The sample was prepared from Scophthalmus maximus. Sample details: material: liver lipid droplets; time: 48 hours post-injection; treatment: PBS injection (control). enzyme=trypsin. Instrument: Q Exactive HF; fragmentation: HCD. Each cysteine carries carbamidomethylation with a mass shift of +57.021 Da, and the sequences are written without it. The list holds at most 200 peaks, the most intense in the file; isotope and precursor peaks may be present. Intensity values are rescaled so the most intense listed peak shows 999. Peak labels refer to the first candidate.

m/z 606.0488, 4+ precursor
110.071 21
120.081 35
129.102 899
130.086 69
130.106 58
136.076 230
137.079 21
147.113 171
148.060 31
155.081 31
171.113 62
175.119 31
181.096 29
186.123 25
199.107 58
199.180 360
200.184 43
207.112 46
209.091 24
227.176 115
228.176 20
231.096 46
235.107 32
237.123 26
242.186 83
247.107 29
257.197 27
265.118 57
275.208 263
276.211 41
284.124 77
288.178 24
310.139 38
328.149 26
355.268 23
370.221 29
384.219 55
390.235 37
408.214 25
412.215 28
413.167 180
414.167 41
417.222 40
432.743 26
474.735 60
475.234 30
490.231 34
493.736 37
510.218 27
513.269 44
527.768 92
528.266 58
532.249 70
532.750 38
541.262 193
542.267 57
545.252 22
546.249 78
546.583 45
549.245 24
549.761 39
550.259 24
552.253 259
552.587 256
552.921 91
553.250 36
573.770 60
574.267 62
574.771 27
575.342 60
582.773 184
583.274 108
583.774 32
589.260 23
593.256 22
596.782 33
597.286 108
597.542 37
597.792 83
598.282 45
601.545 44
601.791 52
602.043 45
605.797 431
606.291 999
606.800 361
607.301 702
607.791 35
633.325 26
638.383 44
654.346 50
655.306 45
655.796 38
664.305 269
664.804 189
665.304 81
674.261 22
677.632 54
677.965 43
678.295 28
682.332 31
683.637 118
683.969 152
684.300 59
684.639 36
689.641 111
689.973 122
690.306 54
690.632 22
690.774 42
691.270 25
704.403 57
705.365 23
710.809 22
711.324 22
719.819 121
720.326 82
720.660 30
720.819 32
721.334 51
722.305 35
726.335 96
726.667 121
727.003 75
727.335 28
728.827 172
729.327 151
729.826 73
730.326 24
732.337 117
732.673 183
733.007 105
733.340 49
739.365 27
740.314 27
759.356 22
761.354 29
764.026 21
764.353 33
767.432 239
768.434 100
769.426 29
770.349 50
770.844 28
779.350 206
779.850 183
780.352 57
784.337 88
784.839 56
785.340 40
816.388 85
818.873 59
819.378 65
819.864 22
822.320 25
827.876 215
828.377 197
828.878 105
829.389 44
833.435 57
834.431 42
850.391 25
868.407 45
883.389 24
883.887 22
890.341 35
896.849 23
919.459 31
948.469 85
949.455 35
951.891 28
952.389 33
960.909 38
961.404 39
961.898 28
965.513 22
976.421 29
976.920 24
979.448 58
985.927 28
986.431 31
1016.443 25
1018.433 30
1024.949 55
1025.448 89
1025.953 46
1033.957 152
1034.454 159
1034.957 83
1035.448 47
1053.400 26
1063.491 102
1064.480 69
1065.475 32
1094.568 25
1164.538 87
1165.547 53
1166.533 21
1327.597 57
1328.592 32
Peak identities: y1-H2O+ = 129.10, y1-NH3+ = 130.09, y1-H2O+ isotope = 130.11, imm. Y = 136.08, imm. Y isotope = 137.08, y1+ = 147.11, int PG = 155.08, int PT-CO = 171.11, int PT-H2O = 181.10, int GK = 186.12, int PT = 199.11, a2+ = 199.18, a2+ isotope = 200.18, b2+ = 227.18, b2+ isotope = 228.18, int TE = 231.10, int YT-CO = 237.12, int LK = 242.19, int YT-H2O = 247.11, y2-H2O+ = 257.20, int YT = 265.12, y2+ = 275.21, y2+ isotope = 276.21, int PGE = 284.12, y5++ = 288.18, int EPT-H2O = 310.14, int EPT = 328.15, b3+ = 355.27, b7++ = 384.22, y3+ = 390.24, y7-H2O++ = 408.21, int PGEE = 413.17, int PGEE isotope = 414.17, y7++ = 417.22, b8++ = 432.74, y8++ = 474.74, y8++ isotope = 475.23, int PGEEP = 510.22, y9++ = 532.25, y9++ isotope = 532.75, y14+++ = 552.25, y14+++ isotope = 552.59, y14+++ 2nd isotope = 552.92, y10-H2O++ = 573.77, y10-H2O++ isotope = 574.27, y10-H2O++ 2nd isotope = 574.77, y10++ = 582.77, y10++ isotope = 583.27, y10++ 2nd isotope = 583.77, parent-H2O++++ = 601.55, parent-NH3++++ = 601.79, parent-NH3++++ isotope = 602.04, b6+ = 638.38, y11-H2O++ = 655.31, y11-NH3++ = 655.80, y11++ = 664.31, y11++ isotope = 664.80, y11++ 2nd isotope = 665.30, y18+++ = 689.64, y18+++ isotope = 689.97, y18+++ 2nd isotope = 690.31, y12-H2O++ = 719.82, y12-H2O++ isotope = 720.33, y12++ = 728.83, y12++ isotope = 729.33, y12++ 2nd isotope = 729.83, y12++ 3rd isotope = 730.33, y19+++ = 732.34, y19+++ isotope = 732.67, y19+++ 2nd isotope = 733.01, y19+++ 3rd isotope = 733.34, b7+ = 767.43, b7+ isotope = 768.43, y13-H2O++ = 770.35, y13-H2O++ isotope = 770.84, y13++ = 779.35, y13++ isotope = 779.85, y13++ 2nd isotope = 780.35, y14-H2O++ = 818.87, y14-H2O++ isotope = 819.38, y14++ = 827.88, y14++ isotope = 828.38, y14++ 2nd isotope = 828.88, y7+ = 833.44, b15-H2O++ = 850.39, y15-H2O++ = 883.39, y15-H2O++ isotope = 883.89, y8+ = 948.47, y17-H2O++ = 976.42, y17-H2O++ isotope = 976.92, y18-H2O++ = 1024.95, y18-NH3++ = 1025.45, y18-NH3++ isotope = 1025.95, y18++ = 1033.96, y18++ isotope = 1034.45, y18++ 2nd isotope = 1034.96, y9+ = 1063.49, b10+ = 1094.57, y10+ = 1164.54, y10+ isotope = 1165.55, y11+ = 1327.60, y11+ isotope = 1328.59
Leading candidate: LLKPGEEPTEYTDDEEGKDKK (confidence 99%)
Calculated monoisotopic mass: 2420.1595 Da
Precursor error: +2.7 ppm
Explained intensity: 59%
Organism: Scophthalmus maximus
Residues whose order the peaks leave open: P4-E6, G17-K18